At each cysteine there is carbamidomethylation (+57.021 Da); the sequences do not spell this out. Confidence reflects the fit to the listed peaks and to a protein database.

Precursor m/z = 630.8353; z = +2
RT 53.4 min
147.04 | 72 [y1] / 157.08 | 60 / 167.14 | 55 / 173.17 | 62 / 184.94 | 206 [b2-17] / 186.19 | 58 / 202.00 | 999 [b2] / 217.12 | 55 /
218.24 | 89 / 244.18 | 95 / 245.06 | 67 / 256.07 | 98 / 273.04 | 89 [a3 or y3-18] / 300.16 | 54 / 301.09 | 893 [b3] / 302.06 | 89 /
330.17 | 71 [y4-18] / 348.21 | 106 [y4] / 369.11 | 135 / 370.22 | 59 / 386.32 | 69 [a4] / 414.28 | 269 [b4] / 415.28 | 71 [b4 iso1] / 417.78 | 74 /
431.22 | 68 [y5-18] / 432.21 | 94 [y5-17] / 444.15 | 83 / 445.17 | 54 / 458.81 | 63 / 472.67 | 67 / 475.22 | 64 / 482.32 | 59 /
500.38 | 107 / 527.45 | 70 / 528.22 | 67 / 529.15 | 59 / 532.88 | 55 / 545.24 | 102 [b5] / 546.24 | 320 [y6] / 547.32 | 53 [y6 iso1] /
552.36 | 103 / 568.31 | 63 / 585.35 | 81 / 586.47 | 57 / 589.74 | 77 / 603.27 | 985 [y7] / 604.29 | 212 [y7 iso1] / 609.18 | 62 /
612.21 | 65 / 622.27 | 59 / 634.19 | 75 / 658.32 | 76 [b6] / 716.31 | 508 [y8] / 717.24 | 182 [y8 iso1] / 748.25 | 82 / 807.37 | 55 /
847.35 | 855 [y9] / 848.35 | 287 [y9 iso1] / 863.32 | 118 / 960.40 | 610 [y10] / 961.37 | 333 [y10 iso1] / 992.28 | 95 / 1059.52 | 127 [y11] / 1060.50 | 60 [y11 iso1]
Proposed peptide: SNVIMIGPTGSGK (firm)
PTMs: none
Elemental formula: C53H93N15O18S
Calculated mass: 1259.6544 Da
Precursor mass error: +1.3 ppm
Share of listed intensity explained: 73%
Bonds covered: 8 of 12
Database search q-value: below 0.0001
Protein's organism: Filifactor alocis
Precursor neutral mass: 1259.656 Da

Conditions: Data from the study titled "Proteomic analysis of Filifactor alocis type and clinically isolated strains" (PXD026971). Sampled organism(s): Filifactor alocis. Recorded for this sample: material: cells; medium: fastidious anaerobe agar; time: 3 days; extract: tryptic digest (PreOmics iST). Proteins were digested with trypsin. Instrument: Orbitrap Fusion (fragmentation by HCD). Fragment m/z values are accurate only to about 0.5.